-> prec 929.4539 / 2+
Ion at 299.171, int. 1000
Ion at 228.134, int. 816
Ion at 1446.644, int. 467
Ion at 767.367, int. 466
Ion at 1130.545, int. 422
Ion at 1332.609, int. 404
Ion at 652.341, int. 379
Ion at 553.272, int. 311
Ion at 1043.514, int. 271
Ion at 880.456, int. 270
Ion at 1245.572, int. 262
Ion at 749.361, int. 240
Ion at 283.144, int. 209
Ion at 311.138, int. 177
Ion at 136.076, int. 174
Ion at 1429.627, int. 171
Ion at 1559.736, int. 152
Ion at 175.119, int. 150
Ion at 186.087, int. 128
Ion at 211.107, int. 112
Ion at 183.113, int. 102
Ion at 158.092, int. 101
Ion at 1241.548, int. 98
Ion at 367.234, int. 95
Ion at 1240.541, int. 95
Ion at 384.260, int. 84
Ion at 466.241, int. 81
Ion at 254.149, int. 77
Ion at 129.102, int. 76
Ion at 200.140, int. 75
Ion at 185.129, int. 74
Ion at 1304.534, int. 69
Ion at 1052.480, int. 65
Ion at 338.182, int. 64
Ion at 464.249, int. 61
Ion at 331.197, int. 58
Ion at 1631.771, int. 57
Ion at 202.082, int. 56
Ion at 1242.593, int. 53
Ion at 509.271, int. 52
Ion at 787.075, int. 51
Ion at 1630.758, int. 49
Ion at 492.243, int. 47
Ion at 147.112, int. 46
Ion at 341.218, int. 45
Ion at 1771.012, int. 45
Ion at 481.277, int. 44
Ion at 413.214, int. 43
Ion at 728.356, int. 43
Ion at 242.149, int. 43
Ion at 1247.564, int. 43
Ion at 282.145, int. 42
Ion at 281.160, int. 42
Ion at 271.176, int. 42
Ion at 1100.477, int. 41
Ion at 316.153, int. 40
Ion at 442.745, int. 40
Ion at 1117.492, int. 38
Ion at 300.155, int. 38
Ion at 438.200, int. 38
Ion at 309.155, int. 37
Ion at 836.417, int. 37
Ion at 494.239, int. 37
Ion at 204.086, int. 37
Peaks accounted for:
175.119,y(1) +R
338.182,y(2) +Y
466.241,y(3) +Q
553.272,y(4) +S
652.341,y(5) +V
767.367,y(6) +D
880.456,y(7) +I
1043.514,y(8) +Y
1130.545,y(9) +S
1245.572,y(10) +D
1332.609,y(11) +S
1446.644,y(12) +N
1559.736,y(13) +L
1630.758,y(14) +A
228.134,b(2) +LN
299.171,b(3) +A
728.356,b(7)
158.092,y(1)-NH3
749.361,y(6)-H2O
1429.627,y(12)-NH3
211.107,b(2)-NH3
281.160,b(3)-H2O
282.145,b(3)-NH3
509.271,b(5)-NH3
200.140,a(2)
271.176,a(3)
185.129,AL internal
186.087,NA internal
202.082,NS internal
413.214,NALN internal
136.076,immonium Y
1631.771,y(14) 13C
Candidates: {"LNALNSDSYIDVSQYR": "very strong"}
Modified residues: none
Calculated monoisotopic mass: 1856.8905 Da
Measured neutral mass: 1856.893 Da
Residues the ladder does not order: L1-N2

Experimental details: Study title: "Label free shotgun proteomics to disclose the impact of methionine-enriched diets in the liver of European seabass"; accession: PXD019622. The analysed material came from Dicentrarchus labrax. Experimental condition: material: liver; time: 85 days of feeding. Digestion enzyme: trypsin. The instrument in this experiment was Q Exactive.